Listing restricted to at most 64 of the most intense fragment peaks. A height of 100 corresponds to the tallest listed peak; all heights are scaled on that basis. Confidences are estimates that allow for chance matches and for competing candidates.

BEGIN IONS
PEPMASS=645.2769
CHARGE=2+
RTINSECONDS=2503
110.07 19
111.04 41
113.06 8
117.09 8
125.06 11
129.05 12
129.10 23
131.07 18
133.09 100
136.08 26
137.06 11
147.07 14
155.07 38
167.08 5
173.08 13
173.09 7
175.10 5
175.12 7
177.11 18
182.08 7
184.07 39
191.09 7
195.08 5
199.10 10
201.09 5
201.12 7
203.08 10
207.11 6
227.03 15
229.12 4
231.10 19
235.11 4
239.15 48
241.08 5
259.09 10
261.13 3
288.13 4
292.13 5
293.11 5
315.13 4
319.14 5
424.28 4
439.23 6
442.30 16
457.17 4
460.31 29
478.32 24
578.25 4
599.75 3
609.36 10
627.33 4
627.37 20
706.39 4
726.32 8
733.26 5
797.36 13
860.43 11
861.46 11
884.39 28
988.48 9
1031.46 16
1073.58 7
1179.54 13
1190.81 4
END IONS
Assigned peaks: 884.39 y7 | 136.08 immonium Y | 231.10 a2 | 1031.46 y8 | 797.36 y6 | 259.09 b2 | 726.32 y5 | 182.08 y1 | 293.11 y2-NH3 | 241.08 b2-H2O | 292.13 y2-H2O | 578.25 y4-NH3
Suggested sequence: EEFSAMREQY, very high
Elemental formula: C55H80N14O20S; Monoisotopic mass: 1288.5394 Da; Explained intensity: 17%; Cleavages seen: 5 of 9; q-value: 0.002; Source protein: Ras-related protein M-Ras (MRAS, O14807); Position in protein: 72-81; Protein's organism: Homo sapiens

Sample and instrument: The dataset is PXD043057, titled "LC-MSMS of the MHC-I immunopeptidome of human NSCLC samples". The biological material was derived from Homo sapiens. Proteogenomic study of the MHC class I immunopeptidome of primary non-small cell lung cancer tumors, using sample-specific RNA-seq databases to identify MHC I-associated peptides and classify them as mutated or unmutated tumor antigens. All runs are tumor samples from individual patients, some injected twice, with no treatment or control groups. Recorded for this sample: material: lung tumor tissue; clinical group: non-small cell lung carcinoma; extract: MHC class I immunoprecipitation (W6/32), eluted peptides. Protease: none. The instrument in this experiment was orbitrap.